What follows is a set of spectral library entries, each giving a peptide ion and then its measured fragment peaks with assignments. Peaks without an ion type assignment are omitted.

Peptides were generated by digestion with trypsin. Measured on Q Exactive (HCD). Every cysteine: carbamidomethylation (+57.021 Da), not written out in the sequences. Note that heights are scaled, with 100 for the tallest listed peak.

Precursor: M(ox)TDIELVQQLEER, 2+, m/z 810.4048
175.119 [71] = y1
249.091 [71] = b2
304.162 [22] = y2
364.117 [56] = b3
433.204 [33] = y3
449.210 [25] = a4
477.201 [21] = b4
546.292 [21] = y4
606.239 [29] = b5
674.347 [32] = y5
701.321 [17] = b6-H2O
719.327 [23] = b6
785.383 [17] = y6-NH3
801.400 [20] = precursor-H2O 2+
802.405 [93] = y6
901.474 [91] = y7
1014.559 [83] = y8
1143.602 [100] = y9
1256.678 [26] = y10
1371.712 [33] = y11
ID confidence: 0.99